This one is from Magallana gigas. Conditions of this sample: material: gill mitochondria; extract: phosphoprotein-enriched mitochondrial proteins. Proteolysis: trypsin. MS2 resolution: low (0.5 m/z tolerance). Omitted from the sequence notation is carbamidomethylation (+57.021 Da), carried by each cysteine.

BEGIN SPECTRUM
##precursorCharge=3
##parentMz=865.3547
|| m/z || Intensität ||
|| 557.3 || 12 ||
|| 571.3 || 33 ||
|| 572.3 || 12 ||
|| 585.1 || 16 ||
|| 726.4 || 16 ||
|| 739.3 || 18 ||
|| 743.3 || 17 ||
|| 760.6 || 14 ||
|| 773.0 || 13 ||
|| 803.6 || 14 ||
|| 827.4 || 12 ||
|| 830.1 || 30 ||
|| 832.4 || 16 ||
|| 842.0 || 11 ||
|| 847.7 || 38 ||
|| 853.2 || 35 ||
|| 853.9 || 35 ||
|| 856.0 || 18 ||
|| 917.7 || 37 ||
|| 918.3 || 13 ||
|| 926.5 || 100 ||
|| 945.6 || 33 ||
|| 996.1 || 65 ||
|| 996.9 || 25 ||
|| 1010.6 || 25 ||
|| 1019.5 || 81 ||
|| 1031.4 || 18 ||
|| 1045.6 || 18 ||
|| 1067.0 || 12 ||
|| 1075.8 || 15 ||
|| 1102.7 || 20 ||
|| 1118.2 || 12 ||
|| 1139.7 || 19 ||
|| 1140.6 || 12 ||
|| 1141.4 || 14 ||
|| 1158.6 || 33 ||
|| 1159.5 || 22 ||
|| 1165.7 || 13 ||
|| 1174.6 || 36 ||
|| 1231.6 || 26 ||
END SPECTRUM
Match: DNLTLWTSDANQDGDDDREGENN (0.90)
PTMs: none
Theoretical neutral mass: 2593.0437 Da
Mass error: -0.5 ppm
Share of listed intensity explained: 38%
Observed mass: 2593.042 Da
Stretches of unproven order: D1-T4, T7-S8, D9-A10, N11-E21
Fragment assignments:
m/z 557.3: b5+
m/z 726.4: b6-NH3+
m/z 739.3: y13++
m/z 743.3: b6+
m/z 827.4: b7-NH3+
m/z 832.4: y15++
m/z 926.5: y17++
m/z 1010.6: y18-H2O++
m/z 1019.5: y18++
m/z 1075.8: y19++
m/z 1165.7: b21-H2O++
m/z 1174.6: b21++
m/z 1231.6: b11+ or b22++